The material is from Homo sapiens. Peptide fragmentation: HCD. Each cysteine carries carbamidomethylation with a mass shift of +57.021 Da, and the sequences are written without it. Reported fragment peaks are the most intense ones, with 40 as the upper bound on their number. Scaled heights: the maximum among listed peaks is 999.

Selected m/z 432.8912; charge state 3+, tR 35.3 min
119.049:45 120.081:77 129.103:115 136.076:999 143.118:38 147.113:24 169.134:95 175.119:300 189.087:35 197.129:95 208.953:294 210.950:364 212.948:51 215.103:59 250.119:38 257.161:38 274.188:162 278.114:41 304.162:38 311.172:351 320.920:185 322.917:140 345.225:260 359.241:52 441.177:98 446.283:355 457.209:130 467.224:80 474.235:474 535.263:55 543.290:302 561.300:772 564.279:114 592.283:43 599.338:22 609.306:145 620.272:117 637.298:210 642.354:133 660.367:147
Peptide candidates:
* PVNYYVDTAVR (confident, 99%)
Mods: none
Matched intensity: 70%
Protein match: Small ribosomal subunit protein uS3 (RPS3, P23396)
Protein positions: 163-173
Taxon: Homo sapiens
Measured neutral mass: 1295.652 Da
Residues the ladder does not order: P1-V2, D7-T8
Explained peaks: 136.076 is Y immonium, 169.134 is a2, 175.119 is y1, 197.129 is b2, 215.103 is VD internal, 250.119 is NY-CO internal, 257.161 is y2-NH3, 274.188 is y2, 278.114 is NY internal, 311.172 is b3, 345.225 is y3, 441.177 is NYY internal, 457.209 is b4-NH3, 474.235 is b4, 543.290 is y5-H2O, 561.300 is y5, 609.306 is a5, 620.272 is b5-NH3, 637.298 is b5, 642.354 is y6-H2O, 660.367 is y6